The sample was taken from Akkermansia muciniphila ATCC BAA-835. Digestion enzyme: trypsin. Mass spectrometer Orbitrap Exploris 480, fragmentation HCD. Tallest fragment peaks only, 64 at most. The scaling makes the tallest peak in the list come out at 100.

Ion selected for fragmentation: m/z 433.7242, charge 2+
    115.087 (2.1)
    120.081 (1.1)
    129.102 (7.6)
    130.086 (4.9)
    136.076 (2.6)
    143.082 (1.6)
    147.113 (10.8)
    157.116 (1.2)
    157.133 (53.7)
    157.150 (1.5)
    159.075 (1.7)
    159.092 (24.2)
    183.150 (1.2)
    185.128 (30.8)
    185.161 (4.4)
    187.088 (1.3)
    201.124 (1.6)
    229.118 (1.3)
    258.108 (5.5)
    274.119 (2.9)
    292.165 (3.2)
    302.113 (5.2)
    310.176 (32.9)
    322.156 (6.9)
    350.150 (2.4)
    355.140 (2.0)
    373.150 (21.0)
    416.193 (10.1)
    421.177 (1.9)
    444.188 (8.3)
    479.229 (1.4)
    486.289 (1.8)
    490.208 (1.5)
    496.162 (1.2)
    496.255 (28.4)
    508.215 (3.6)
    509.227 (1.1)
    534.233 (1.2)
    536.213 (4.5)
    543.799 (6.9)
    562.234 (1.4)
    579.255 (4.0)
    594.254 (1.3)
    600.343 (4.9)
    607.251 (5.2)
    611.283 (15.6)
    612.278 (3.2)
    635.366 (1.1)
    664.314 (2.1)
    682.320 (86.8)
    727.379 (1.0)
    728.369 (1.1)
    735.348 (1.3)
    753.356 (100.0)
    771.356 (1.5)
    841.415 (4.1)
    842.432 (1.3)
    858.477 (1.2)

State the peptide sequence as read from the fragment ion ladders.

With m/z 433.7242 and charge 2+, the precursor has a neutral mass of 865.434 Da.

Reading from the C-terminal end, the y series starts at water plus a proton (19.018):
y1 147.113: +128.095 = K
y2 310.176: +163.063 = Y
y3 496.255: +186.079 = W
y4 611.283: +115.028 = D
y5 682.320: +71.037 = A
y6 753.356: +71.036 = A
End of the y ladder to MH+: 113.09 = L/I

This spectrum was matched to LAADWYK, which has a computed mass of 865.433 Da. The steps do not tell L from I, so the letters chosen there are not shown by the ladders.

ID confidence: almost certain, 99%
Fragment ions: 115.087 int(AA-CO), 129.102 y1-H2O, 130.086 y1-NH3, 136.076 Y immonium, 143.082 int(AA), 147.113 y1, 157.133 a2, 159.092 W immonium, 185.128 b2, 258.108 int(AAD), 274.119 int(DW-CO), 292.165 y2-H2O, 302.113 int(DW), 310.176 y2, 322.156 int(WY-CO), 350.150 int(WY), 373.150 int(ADW), 444.188 int(AADW), 479.229 y3-NH3, 496.255 y3, 536.213 int(ADWY), 594.254 y4-NH3, 611.283 y4, 664.314 y5-H2O, 682.320 y5, 735.348 y6-H2O, 753.356 y6